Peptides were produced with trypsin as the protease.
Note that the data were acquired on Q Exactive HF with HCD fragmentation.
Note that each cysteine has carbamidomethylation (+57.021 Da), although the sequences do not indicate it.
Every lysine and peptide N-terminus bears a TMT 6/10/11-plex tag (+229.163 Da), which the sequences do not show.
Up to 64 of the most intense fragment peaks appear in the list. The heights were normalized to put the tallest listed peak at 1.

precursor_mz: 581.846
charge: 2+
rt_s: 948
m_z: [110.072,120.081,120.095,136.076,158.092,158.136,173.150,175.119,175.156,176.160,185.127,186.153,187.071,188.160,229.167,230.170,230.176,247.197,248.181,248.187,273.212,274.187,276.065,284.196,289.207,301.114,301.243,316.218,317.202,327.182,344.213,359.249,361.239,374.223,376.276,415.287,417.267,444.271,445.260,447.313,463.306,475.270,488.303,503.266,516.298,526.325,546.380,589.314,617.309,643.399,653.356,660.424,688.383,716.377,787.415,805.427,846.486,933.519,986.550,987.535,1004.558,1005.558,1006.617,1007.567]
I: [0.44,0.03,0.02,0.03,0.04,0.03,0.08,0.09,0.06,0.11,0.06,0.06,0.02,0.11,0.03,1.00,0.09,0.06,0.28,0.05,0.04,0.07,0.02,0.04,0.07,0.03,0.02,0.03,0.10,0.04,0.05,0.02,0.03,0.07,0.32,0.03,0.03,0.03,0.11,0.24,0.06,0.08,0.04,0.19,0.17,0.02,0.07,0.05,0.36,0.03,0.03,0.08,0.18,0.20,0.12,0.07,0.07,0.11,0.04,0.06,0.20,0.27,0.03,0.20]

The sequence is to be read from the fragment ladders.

For precursor m/z 581.846 and charge 2+: neutral mass 1161.677 Da.

From a start of water plus a proton (19.018), the y ions read from the C-terminal end:
y1 376.276: +357.258 = K(+229.16)
y2 447.313: +71.037 = A
y3 546.380: +99.067 = V
y4 660.424: +114.044 = N
y ion 846.486: +186.062 = possibly W, or A + D, or E + G
Difference between MH+ and the last y ion: 316.20 = S with the terminal +229.16

b ions: N-terminus first, starting mass one proton (1.007):
b1 317.202: +316.195 = S with the terminal +229.16
b2 374.223: +57.021 = G
b3 503.266: +129.043 = E
b4 617.309: +114.043 = N
b5 716.377: +99.068 = V
b6 787.415: +71.038 = A
MH+ minus water minus the last b ion: 357.26 = K(+229.16)

With a calculated mass of 1161.676 Da, SGENVAK is the matched peptide.

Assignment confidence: 99%
Fragment assignments: {"intact tag": 230.170, "b4": 617.309, "y1": 376.276, "y2": 447.313, "b5": 716.377, "b3": 503.266, "a5": 688.383, "b6": 787.415, "b1": 317.202, "y4": 660.424, "a3": 475.270, "a1": 289.207, "y3": 546.380, "b2": 374.223, "y6": 846.486, "a4": 589.314, "y4-17": 643.399, "int GEN": 301.114, "y1-17": 359.249}